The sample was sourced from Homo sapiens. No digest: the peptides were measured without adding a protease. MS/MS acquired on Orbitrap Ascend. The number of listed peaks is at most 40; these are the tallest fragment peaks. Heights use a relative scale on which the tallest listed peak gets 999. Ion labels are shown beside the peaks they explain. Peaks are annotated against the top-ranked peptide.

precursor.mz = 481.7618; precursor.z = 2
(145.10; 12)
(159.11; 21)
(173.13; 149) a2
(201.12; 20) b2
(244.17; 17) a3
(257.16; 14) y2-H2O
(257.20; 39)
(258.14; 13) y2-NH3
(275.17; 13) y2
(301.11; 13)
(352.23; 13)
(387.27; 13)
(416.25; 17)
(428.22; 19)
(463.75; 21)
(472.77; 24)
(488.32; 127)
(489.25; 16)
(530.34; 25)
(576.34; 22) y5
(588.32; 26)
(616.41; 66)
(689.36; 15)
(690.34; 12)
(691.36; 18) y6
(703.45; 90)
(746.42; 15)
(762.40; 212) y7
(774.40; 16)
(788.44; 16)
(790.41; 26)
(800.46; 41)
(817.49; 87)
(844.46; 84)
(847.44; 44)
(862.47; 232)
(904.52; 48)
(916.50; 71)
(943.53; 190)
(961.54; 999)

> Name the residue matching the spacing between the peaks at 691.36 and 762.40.
The interval measures 71.04 and matches alanine (A), residue mass 71.04.

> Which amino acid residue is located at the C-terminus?
Lysine (K)

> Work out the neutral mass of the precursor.
Take the m/z, subtract 1.00728, multiply what remains by 2, and you get 961.509 Da.

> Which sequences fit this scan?
TVADTSIQK
Assignment confidence: 99%
Likely interfering peptide: GSNSKTLRV/2 at m/z 481.28, with 387.27: y3, 488.32: y4, 616.41: y5, 703.45: y6, 817.49: y7, 844.46: b8, 904.52: y8